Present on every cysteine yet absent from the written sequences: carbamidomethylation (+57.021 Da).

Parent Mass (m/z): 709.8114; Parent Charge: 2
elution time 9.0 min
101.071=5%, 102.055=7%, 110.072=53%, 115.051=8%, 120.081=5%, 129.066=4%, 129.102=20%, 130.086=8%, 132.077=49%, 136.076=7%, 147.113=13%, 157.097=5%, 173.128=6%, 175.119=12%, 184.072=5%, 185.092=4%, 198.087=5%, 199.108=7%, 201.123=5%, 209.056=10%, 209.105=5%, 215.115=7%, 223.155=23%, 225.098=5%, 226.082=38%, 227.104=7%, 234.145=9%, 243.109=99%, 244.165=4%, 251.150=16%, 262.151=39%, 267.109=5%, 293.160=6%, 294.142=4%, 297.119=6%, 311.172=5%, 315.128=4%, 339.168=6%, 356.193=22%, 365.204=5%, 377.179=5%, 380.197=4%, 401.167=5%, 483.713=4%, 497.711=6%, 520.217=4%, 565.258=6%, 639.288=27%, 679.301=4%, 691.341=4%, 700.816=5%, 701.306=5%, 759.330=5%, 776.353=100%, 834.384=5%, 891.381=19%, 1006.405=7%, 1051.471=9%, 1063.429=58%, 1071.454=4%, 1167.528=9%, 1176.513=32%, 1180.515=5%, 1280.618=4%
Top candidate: NQIGDDPNSTDSR
Confidence: almost certain, 99%
Mods: none
Calculated monoisotopic mass: 1417.6070 Da
Share of listed intensity explained: 53%
Backbone bonds with an ion: 10 of 12
Peptide ends: one end was not made by the enzyme
Order not fixed by the main ion series: N1-Q2, S9-T10
Ions assigned:
776.353: y7+
243.109: b2+
1063.429: y10+
262.151: y2+
226.082: b2-NH3+
1176.513: y11+
356.193: b3+
891.381: y8+
175.119: y1+
1006.405: y9+
215.115: a2+
565.258: y5+
339.168: b3-NH3+
101.071: imm(Q)
401.167: internal IGDD
759.330: y7-NH3+
377.179: y3+
225.098: b2-H2O+
679.301: y6+

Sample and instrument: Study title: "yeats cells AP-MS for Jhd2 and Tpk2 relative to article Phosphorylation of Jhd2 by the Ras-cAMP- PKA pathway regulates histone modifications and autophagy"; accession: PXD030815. Biological source: Saccharomyces cerevisiae. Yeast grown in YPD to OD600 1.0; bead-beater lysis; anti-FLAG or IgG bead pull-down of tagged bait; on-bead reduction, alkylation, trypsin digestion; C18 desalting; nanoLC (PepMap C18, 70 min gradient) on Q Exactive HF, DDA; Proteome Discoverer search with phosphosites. Sample conditions: material: affinity-purified protein complexes from cell lysate; medium: YPD rich medium; time: grown to OD600 1.0; extract: anti-FLAG or IgG bead affinity purification, on-bead trypsin digest. enzyme=trypsin. The measurements used Q Exactive HF as the mass spectrometer and HCD for fragmentation.